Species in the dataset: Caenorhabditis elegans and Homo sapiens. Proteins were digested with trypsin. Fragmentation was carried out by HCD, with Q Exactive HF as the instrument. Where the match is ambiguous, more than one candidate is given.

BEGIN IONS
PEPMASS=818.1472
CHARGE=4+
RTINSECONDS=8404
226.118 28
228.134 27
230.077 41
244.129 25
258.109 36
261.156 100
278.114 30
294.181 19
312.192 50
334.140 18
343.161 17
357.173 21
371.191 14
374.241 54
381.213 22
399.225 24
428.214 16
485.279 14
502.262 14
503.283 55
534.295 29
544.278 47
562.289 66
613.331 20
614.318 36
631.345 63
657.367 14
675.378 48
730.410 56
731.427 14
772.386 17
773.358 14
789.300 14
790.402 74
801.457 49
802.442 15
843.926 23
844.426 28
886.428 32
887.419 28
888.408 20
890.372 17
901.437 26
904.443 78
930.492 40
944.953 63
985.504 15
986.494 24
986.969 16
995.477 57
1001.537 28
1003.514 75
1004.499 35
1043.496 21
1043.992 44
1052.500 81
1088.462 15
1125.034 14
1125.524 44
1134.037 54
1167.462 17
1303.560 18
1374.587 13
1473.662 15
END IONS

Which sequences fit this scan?
PLTSYIDNVYNTSDNNRSDVAEAVQELNK
Match confidence: very high

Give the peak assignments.
228.134 [internal VQ]; 230.077 [internal DN]; 244.129 [y2-NH3]; 258.109 [internal QE]; 261.156 [y2]; 278.114 [internal YN]; 294.181 [b3-H2O]; 312.192 [b3]; 343.161 [internal IDN]; 371.191 [internal QEL]; 374.241 [y3]; 381.213 [b4-H2O]; 399.225 [b4]; 428.214 [internal EAVQ]; 485.279 [y4-H2O]; 503.283 [y4]; 534.295 [a5]; 544.278 [b5-H2O]; 562.289 [b5]; 613.331 [y5-H2O]; 614.318 [y5-NH3]; 631.345 [y5]; 657.367 [b6-H2O]; 675.378 [b6]; 730.410 [y6]; 772.386 [b7-H2O]; 790.402 [b7]; 801.457 [y7]; 843.926 [y15²⁺]; 844.426 [y15²⁺+i]; 886.428 [b8-H2O]; 887.419 [b8-NH3]; 901.437 [y16²⁺]; 904.443 [b8]; 930.492 [y8]; 944.953 [y17²⁺]; 985.504 [b9-H2O]; 986.494 [b9-NH3]; 986.969 [y18-NH3²⁺]; 995.477 [y18²⁺]; 1001.537 [y9]; 1003.514 [b9]; 1043.496 [y19-H2O²⁺]; 1043.992 [y19-NH3²⁺]; 1052.500 [y19²⁺]; 1125.034 [y20-H2O²⁺]; 1125.524 [y20-NH3²⁺]; 1134.037 [y20²⁺]

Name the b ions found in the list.
b3, b4, b5, b6, b7, b8 and b9.

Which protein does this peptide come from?
Apoptosis-linked gene 2-interacting protein X 1 (alx-1, P34552, Caenorhabditis elegans), residues 22 to 50.

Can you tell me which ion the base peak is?
The peak at m/z 261.156 is assigned to y2, which represents the last 2 residues (NK), charge 1+.